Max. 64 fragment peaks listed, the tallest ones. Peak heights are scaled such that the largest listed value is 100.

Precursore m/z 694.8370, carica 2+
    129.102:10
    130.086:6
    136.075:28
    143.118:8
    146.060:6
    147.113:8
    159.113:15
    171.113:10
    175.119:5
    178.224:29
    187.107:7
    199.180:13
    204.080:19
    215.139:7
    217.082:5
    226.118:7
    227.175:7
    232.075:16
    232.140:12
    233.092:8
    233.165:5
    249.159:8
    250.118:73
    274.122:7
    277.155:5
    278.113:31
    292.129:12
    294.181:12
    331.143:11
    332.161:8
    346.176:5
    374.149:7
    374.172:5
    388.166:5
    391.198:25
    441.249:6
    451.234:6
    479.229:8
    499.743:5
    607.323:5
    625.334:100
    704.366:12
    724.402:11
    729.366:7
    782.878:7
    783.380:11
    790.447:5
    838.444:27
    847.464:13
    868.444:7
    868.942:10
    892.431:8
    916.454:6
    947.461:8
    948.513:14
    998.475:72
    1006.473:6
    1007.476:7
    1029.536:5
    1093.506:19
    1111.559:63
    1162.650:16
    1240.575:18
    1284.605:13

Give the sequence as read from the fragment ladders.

Precursor record: m/z 694.8370 | charge 2+ | neutral mass 1387.659 Da.

y ions: C-terminus first, starting mass water plus a proton (19.018):
y1 147.113: +128.095 = K
y2 294.181: +147.068 = F
y3 441.249: +147.068 = F
y5 625.334: +184.085 = perhaps P + S (order unknown)
y6 724.402: +99.068 = V
y7 838.444: +114.042 = N
y8 998.475: +160.031 = C(+57.02)
y9 1111.559: +113.084 = L/I
Mass difference, last y ion to MH+: 277.11 = perhaps N + Y (order unknown)

b series, reading in from the N-terminus, initial value a proton (1.007):
b2 278.113: +277.106 = perhaps N + Y (order unknown)
b3 391.198: +113.085 = L/I

From these steps alone: [277.106]LC[Carbamidomethyl]NV[184.085]FFK. L is written for L/I.

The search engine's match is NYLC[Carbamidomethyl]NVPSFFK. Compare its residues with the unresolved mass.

NY accounts for the 277.106 gap (calc. 277.106).
PS accounts for the 184.085 gap (calc. 184.085).
The peptide's calculated mass is 1387.659 Da.

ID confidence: very high, 99%
Assignments:
mz,ion
129.102,y1-H2O
130.086,y1-NH3
136.075,imm(Y)
147.113,y1
250.118,a2
274.122,LC[Carbamidomethyl] internal
277.155,y2-NH3
278.113,b2
294.181,y2
332.161,PSF internal
374.149,C[Carbamidomethyl]NV internal
374.172,b3-NH3
388.166,LC[Carbamidomethyl]N internal
391.198,b3
441.249,y3
479.229,PSFF internal
499.743,y8++
607.323,y5-H2O
625.334,y5
724.402,y6
838.444,y7
998.475,y8
1111.559,y9